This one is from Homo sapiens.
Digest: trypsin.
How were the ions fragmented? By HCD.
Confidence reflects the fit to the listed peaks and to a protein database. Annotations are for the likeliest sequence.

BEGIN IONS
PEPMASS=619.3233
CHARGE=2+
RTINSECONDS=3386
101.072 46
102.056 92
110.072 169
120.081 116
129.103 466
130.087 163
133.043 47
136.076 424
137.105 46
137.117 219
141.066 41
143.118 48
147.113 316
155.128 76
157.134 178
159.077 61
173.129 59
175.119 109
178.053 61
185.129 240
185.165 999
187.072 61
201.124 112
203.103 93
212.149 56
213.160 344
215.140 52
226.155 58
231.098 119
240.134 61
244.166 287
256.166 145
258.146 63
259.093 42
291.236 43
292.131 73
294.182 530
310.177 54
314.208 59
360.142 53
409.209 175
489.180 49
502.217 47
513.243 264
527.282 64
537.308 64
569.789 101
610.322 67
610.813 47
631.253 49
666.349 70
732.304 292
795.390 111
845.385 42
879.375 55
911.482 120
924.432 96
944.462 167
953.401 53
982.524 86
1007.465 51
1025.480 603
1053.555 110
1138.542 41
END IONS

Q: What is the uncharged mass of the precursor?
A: 1236.632 Da, the result of (m/z minus 1.00728) times 2.

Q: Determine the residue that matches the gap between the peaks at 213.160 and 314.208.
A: The match is threonine (T): gap 101.048, residue mass 101.048.

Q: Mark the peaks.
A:
y1 +K: 147.113
y2 +F: 294.182
y3 +N(deam): 409.209
y4 +K: 537.308
y5 +E: 666.349
y6 +E: 795.390
y7 +E: 924.432
y8 +T: 1025.480
y8++: 513.243
y9++ +I: 569.789
b2 +VI: 213.160
b3 +T: 314.208
b8: 944.462
y1-H2O: 129.103
y1-NH3: 130.087
y8-H2O: 1007.465
a2: 185.165
prec-NH3++: 610.813
internal-TE-CO: 203.103
internal-IT: 215.140
internal-TE: 231.098
internal-EK-H2O: 240.134
internal-EK: 258.146
internal-EE: 259.093
internal-TEE: 360.142
internal-EEKN(deam): 502.217
imm E: 102.056
imm F: 120.081

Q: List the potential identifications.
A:
1. VITEEEKN(deam)FK	0.99

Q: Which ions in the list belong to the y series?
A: y1, y2, y3, y4, y5, y6, y7, y8 and y9.

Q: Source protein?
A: Large ribosomal subunit protein eL13 (RPL13, P26373), residues 168 to 177.

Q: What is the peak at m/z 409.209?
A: Peak m/z 409.209 -> y3: the last 3 residues (NFK), charge 1+.

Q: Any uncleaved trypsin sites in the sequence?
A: The enzyme failed to cut after K7, giving a count of 1.